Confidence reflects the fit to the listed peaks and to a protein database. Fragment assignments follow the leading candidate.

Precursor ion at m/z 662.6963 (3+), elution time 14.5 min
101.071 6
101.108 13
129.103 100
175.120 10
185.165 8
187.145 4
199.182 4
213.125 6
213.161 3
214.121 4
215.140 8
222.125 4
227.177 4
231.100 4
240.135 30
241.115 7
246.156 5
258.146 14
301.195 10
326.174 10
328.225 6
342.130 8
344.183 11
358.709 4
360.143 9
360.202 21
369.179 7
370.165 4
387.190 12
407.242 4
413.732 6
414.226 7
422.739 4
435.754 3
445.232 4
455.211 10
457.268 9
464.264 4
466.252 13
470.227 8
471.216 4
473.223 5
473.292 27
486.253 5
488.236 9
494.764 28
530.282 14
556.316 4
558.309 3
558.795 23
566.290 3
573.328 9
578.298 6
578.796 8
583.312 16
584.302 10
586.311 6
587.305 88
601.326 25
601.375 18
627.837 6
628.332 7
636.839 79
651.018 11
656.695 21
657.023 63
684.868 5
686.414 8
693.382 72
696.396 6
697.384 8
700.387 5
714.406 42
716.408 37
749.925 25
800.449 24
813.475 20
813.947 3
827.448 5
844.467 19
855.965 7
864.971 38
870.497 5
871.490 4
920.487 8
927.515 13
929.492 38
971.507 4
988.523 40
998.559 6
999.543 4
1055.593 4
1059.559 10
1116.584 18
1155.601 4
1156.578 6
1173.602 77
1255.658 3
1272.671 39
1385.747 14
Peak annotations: 175.12 [y1 +R]; 246.16 [y2 +A]; 360.20 [y3 +N]; 601.38 [y5 +KI]; 301.20 [y5^2]; 716.41 [y6 +D]; 358.71 [y6^2]; 844.47 [y7 +Q]; 422.74 [y7^2]; 466.25 [y8^2 +S]; 988.52 [y9 +G]; 494.76 [y9^2]; 1059.56 [y10 +A]; 530.28 [y10^2]; 1116.58 [y11 +G]; 558.80 [y11^2]; 1173.60 [y12 +G]; 587.31 [y12^2]; 1272.67 [y13 +V]; 636.84 [y13^2]; 1385.75 [y14 +I]; 693.38 [y14^2]; 749.93 [y15^2 +I]; 800.45 [y16^2 +T]; 864.97 [y17^2 +E]; 929.49 [y18^2 +E]; 258.15 [b2 +KE]; 387.19 [b3 +E]; 488.24 [b4 +T]; 601.33 [b5 +I]; 714.41 [b6 +I]; 813.48 [b7 +V]; 407.24 [b7^2]; 870.50 [b8 +G]; 435.75 [b8^2]; 927.52 [b9 +G]; 464.26 [b9^2]; 998.56 [b10 +A]; 813.95 [b16^2]; 827.45 [y7-NH3]; 413.73 [y7-H2O^2]; 414.23 [y7-NH3^2]; 486.25 [y9-NH3^2]; 1155.60 [y12-H2O]; 1156.58 [y12-NH3]; 578.30 [y12-H2O^2]; 578.80 [y12-NH3^2]; 1255.66 [y13-NH3]; 627.84 [y13-H2O^2]; 628.33 [y13-NH3^2]; 684.87 [y14-NH3^2]; 855.97 [y17-H2O^2]; 920.49 [y18-H2O^2]; 240.14 [b2-H2O]; 369.18 [b3-H2O]; 370.17 [b3-NH3]; 470.23 [b4-H2O]; 471.22 [b4-NH3]; 583.31 [b5-H2O]; 584.30 [b5-NH3]; 696.40 [b6-H2O]; 697.38 [b6-NH3]; 101.11 [a1]; 573.33 [a5]; 686.41 [a6]; 656.70 [precursor-H2O^3]; 657.02 [precursor-NH3^3]; 185.17 [int. IV-CO]; 187.15 [int. TI-CO]; 199.18 [int. II-CO]; 213.16 [int. IV]; 214.12 [int. VGG]; 215.14 [int. TI]; 227.18 [int. II]; 231.10 [int. ET]; 326.17 [int. ETI-H2O]; 328.23 [int. TII]; 342.13 [int. EET-H2O]; 344.18 [int. ETI]; 360.14 [int. EET]; 457.27 [int. ETII]; 101.07 [Q immonium]
Rank 1: KEETIIVGGAGSQDKINAR (0.99)
Precursor error: +6.5 ppm; Intensity explained: 86%; Measured neutral mass: 1985.067 Da; Order not fixed by the main ion series: K15-I16

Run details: The sample under study is from Desulfofundulus sp. TPOSR. Recorded for this sample: strain: TPOSR (DSM 110707); genome: GCF_011393055.1; material: cells; treatment: methanol (20 mM) as electron donor; time: mid-exponential phase. Proteolysis was carried out with trypsin. Spectra were recorded on Orbitrap Exploris 480 using HCD fragmentation.